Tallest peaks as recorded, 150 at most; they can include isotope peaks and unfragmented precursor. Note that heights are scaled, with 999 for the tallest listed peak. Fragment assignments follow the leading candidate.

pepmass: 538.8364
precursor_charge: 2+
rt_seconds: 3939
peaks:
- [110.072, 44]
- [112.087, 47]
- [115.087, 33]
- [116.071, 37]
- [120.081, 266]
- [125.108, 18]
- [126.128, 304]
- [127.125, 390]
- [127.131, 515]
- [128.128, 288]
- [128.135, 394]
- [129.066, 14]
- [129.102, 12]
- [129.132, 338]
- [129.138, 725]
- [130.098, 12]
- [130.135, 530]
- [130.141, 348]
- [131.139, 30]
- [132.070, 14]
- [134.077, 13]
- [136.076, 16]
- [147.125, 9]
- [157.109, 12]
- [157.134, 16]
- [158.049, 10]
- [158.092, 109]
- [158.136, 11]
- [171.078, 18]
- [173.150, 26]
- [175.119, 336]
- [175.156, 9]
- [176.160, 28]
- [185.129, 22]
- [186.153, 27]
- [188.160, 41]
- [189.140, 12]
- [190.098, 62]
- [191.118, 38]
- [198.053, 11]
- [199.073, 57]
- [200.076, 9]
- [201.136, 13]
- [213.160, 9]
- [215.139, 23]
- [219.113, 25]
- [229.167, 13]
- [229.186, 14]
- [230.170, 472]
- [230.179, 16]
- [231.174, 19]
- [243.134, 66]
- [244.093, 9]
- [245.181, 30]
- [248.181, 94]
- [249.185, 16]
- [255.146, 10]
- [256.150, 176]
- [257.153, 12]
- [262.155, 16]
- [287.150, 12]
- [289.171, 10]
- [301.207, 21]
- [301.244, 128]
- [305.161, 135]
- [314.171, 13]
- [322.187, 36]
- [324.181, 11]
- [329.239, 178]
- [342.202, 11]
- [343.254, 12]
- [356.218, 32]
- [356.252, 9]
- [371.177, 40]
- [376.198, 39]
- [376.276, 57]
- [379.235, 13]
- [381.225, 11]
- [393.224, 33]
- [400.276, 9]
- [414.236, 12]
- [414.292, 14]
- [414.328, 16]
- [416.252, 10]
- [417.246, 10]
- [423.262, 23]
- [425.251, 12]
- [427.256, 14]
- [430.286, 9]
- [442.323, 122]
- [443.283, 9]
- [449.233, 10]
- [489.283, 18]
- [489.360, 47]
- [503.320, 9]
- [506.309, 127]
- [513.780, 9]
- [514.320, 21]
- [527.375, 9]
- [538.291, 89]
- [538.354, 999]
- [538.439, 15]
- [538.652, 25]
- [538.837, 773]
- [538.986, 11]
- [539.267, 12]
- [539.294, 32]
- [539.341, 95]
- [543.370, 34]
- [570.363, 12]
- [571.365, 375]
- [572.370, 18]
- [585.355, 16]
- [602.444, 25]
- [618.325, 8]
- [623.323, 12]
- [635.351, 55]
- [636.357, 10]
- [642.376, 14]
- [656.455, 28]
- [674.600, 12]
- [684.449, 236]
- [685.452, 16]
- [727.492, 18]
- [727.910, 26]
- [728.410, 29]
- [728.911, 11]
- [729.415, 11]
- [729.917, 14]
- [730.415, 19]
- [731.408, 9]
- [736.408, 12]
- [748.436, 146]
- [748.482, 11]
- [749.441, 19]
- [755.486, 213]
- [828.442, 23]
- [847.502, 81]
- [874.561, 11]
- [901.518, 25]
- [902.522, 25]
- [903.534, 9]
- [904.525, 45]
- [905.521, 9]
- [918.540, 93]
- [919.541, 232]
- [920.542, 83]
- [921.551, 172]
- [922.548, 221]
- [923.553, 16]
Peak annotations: imm. R-NH3 = 112.087 | imm. F = 120.081 | reporter ion = 126.128 | reporter ion = 127.125 | reporter ion = 127.131 | reporter ion = 128.128 | reporter ion = 128.135 | reporter ion = 129.132 | reporter ion = 129.138 | reporter ion = 130.135 | reporter ion = 130.141 | reporter ion = 131.139 | y_1-H2O = 157.109 | int LA-CO = 157.134 | y_1-NH3 = 158.092 | y_1 = 175.119 | int LA = 185.129 | int AF-CO = 191.118 | int IE-CO = 215.139 | int AF = 219.113 | tag ion = 230.170 | tag ion iso1 = 231.174 | int IE = 243.134 | a_1 = 301.244 | y_2-NH3 = 305.161 | int ELA = 314.171 | y_2 = 322.187 | b_1 = 329.239 | int IEL = 356.218 | y_3-NH3 = 376.198 | y_3 = 393.224 | a_2 = 414.328 | int IELA = 427.256 | b_2 = 442.323 | y_4-NH3 = 489.283 | y_4 = 506.309 | prec^2+ = 538.837 | a_3 = 543.370 | b_3 = 571.365 | b_3 iso1 = 572.370 | y_5-NH3 = 618.325 | y_5 = 635.351 | y_5 iso1 = 636.357 | a_4 = 656.455 | b_4 = 684.449 | b_4 iso1 = 685.452 | a_5 = 727.492 | y_6-NH3 = 731.408 | y_6 = 748.436 | y_6 iso1 = 749.441 | b_5 = 755.486
Sequence: [+229.1629]-VIELAFR (very strong, 99%)
Mods: a TMT 6/10/11-plex tag on the N-terminus
Formula: C48[13C]4H86N11[15N]O12
Precursor mass error: -0.9 ppm
Explained intensity: 67%
Backbone bonds with an ion: 6 of 6
Protein match: Phycobiliprotein ApcE (apcE, P28035)
Position in protein: 348-354
Taxon: Synechococcus sp.
Neutral mass: 1075.658 Da

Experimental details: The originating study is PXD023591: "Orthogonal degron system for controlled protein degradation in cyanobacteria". Taxon: Synechococcus elongatus PCC 7942 = FACHB-805. Experimental condition: strain: PCC 7942; method: TMT labelling, nanoLC-MS/MS Q Exactive HF-X, HCD DDA; mixed conditions: uninduced, 2 h induced, 4 h induced degron system (3 replicates each). Digest: trypsin.